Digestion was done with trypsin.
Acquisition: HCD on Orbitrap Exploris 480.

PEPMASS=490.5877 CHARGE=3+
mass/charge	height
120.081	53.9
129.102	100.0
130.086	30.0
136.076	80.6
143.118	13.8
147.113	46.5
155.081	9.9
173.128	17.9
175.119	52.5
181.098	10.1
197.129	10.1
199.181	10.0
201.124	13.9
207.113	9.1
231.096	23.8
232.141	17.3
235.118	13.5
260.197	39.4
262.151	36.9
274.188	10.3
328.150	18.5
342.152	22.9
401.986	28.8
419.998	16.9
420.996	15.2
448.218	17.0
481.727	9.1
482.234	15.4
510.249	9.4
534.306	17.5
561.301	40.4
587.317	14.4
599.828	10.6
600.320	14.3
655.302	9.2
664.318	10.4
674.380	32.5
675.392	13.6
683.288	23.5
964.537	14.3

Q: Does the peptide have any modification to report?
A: No modification to report.

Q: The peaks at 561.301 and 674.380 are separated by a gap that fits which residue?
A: Spacing 113.079 -> leucine or isoleucine (L/I), residue mass 113.084.

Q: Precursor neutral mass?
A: Applying (m/z − 1.00728) × 3 yields 1468.741 Da.

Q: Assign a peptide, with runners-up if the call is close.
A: STHGYHIILSEGR
Estimated probability: 0.99

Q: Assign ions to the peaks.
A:
136.076  imm Y
175.119  y1
561.301  y5
674.380  y6
683.288  b6
342.152  b6++
232.141  y2
448.218  y4
181.098  y3++

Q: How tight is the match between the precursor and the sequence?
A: That is an error of -0.7 ppm, since the calculated m/z is 490.5880.